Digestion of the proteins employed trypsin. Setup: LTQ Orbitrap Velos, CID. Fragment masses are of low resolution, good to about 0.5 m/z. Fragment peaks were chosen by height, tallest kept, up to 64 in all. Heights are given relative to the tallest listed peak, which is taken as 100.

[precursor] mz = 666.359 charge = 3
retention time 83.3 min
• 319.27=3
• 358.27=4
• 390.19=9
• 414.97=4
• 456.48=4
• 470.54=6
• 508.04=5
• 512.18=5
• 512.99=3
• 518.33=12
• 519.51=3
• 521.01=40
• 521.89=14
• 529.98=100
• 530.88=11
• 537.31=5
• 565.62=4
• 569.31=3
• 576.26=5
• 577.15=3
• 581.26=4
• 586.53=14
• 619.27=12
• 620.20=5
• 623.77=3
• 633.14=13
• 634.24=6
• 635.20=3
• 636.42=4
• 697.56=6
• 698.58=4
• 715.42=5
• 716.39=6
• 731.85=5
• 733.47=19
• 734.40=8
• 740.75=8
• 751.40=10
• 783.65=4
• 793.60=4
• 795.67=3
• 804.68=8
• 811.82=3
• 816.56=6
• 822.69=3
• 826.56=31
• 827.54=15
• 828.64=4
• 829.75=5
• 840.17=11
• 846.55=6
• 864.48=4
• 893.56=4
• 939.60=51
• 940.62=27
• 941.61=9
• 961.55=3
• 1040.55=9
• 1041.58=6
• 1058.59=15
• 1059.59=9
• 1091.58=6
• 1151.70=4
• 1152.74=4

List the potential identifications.
KLEIGGVEIPDLNTQAGSR - 0.99

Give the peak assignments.
y3 at 319.27, y4 at 390.19, y5 at 518.33, y6 at 619.27, y7 at 733.47, y8 at 846.55, y9 at 961.55, y10 at 1058.59, y10++ at 529.98, y11++ at 586.53, b7 at 697.56, b8 at 826.56, b9 at 939.60, b11 at 1151.70, b12++ at 633.14, b14++ at 740.75, b15++ at 804.68, b16++ at 840.17, y7-H2O at 715.42, y7-NH3 at 716.39, y10-H2O at 1040.55, y10-H2O++ at 521.01, y5 iso1 at 519.51, y6 iso1 at 620.20, y7 iso1 at 734.40, b8 iso1 at 827.54, b9 iso1 at 940.62, y10 iso1 at 1059.59

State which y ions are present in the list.
y3, y4, y5, y6, y7, y8, y9, y10 and y11.

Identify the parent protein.
DUF1410 domain-containing protein (mhp447, Q600K8, Mesomycoplasma hyopneumoniae), residues 2727 to 2745.

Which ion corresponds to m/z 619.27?
The ion observed at m/z 619.27 is y6. It represents the last 6 residues (TQAGSR), charge 1+.